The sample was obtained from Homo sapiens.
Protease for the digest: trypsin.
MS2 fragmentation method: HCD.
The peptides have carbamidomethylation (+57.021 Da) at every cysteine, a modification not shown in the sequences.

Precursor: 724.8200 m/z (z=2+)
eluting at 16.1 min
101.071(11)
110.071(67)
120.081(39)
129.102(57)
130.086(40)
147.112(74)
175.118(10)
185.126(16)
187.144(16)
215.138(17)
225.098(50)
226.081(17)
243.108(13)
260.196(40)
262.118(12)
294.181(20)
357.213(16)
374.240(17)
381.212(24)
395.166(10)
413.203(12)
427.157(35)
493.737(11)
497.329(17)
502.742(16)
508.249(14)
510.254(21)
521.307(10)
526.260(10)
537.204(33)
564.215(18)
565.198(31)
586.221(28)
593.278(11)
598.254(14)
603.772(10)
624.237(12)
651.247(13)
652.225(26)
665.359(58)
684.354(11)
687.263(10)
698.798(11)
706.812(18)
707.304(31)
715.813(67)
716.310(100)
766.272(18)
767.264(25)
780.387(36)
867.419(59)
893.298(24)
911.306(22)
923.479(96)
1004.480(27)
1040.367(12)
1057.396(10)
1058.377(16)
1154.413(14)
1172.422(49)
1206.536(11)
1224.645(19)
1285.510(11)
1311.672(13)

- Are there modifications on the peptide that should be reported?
  Yes - deamidation on N7.

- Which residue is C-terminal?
  Lysine, symbol K.

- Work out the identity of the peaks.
  y1 +K = 147.11; y2 +L = 260.20; y3 +N = 374.24; y4 +F = 521.31; y6 +GS = 665.36; y7 +N(deam) = 780.39; y8 +S = 867.42; y9 +H = 1004.48; y9 2+ = 502.74; y11 +SD = 1206.54; y11 2+ = 603.77; b2 +QN = 243.11; y1-H2O = 129.10; y1-NH3 = 130.09; y3-NH3 = 357.21; y9-H2O 2+ = 493.74; b2-H2O = 225.10; b2-NH3 = 226.08; b4-H2O = 427.16; b5-H2O = 564.22; b5-NH3 = 565.20; b6-H2O = 651.25; b6-NH3 = 652.23; b7-H2O = 766.27; b7-NH3 = 767.26; b9-NH3 = 911.31; b10-H2O = 1057.40; b10-NH3 = 1058.38; b11-NH3 = 1172.42; b11-H2O 2+ = 586.22; b12-NH3 = 1285.51; a1 = 101.07; precursor-H2O 2+ = 715.81; precursor-NH3 2+ = 716.31; int(FN) = 262.12; immonium H = 110.07; immonium F = 120.08

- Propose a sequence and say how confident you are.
  QNSDHSN(deam)GSFNLK (confidence 0.99)